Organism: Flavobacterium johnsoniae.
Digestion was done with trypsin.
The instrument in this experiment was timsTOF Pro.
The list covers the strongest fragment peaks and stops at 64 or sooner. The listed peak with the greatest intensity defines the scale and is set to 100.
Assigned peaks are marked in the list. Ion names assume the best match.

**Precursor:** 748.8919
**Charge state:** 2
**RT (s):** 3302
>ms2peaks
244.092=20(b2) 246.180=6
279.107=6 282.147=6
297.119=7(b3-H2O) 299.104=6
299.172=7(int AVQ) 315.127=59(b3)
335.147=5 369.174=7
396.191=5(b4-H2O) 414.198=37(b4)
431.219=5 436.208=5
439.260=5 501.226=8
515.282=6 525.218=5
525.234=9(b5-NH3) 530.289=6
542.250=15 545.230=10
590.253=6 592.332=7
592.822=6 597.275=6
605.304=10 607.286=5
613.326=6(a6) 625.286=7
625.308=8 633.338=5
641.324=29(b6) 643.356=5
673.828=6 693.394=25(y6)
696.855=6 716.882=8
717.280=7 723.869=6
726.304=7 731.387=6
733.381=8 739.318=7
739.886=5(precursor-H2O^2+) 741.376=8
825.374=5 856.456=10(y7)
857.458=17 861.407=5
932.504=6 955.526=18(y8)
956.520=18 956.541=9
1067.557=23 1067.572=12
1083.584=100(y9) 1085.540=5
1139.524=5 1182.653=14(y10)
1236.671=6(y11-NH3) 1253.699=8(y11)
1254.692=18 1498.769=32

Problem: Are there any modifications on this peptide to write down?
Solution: No, nothing to report.

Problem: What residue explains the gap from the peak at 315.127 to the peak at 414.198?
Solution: gap=99.071; residue=valine (V); residue mass=99.068

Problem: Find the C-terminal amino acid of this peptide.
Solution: Lysine, symbol K.

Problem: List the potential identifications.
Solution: NEAVQVYNGYVLK
Probability correct: 0.99
Alternatives: none close

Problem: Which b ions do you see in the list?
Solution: b2, b3, b4 and b6.

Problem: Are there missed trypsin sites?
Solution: None present.

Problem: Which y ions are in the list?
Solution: y6, y7, y8, y9, y10 and y11.

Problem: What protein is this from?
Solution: LemA protein (SAMN05444388_113102, A0A1M6S338), residues 152 to 164.